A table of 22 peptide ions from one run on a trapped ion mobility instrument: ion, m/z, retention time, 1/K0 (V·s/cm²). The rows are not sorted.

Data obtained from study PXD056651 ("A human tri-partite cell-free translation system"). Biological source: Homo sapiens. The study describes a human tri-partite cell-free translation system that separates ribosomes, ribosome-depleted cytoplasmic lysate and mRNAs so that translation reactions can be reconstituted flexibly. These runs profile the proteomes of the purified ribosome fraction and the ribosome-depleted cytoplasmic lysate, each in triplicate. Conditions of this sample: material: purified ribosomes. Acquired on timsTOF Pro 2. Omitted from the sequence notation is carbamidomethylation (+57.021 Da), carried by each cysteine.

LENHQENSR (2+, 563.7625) RT 4.9 min; 1/K0 = 0.848
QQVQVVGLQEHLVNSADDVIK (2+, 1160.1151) RT 76.5 min; 1/K0 = 1.235
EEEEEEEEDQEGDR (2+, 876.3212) RT 11.8 min; 1/K0 = 1.003
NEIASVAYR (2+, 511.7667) RT 35.4 min; 1/K0 = 0.834
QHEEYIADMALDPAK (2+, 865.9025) RT 60.1 min; 1/K0 = 1.076
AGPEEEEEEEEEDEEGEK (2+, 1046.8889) RT 22.0 min; 1/K0 = 1.092
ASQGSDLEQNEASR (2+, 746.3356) RT 15.0 min; 1/K0 = 0.968
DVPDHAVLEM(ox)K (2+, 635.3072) RT 33.4 min; 1/K0 = 0.937
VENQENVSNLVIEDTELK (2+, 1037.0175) RT 75.3 min; 1/K0 = 1.173
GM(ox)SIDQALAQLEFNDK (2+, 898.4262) RT 85.6 min; 1/K0 = 1.088
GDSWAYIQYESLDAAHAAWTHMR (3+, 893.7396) RT 91.7 min; 1/K0 = 1.011
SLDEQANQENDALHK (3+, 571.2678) RT 22.5 min; 1/K0 = 0.810
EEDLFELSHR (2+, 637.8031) RT 54.4 min; 1/K0 = 0.943
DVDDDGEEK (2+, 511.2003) RT 9.2 min; 1/K0 = 0.854
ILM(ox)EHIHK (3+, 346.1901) RT 13.3 min; 1/K0 = 0.665
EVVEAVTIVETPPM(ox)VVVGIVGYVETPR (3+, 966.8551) RT 104.9 min; 1/K0 = 1.179
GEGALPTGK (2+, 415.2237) RT 18.4 min; 1/K0 = 0.742
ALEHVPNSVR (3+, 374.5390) RT 23.2 min; 1/K0 = 0.721
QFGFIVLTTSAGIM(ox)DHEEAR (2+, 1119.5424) RT 86.0 min; 1/K0 = 1.316
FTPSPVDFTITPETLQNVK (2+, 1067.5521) RT 98.0 min; 1/K0 = 1.189
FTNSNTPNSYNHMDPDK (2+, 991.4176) RT 27.9 min; 1/K0 = 1.110
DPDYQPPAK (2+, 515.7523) RT 22.1 min; 1/K0 = 0.837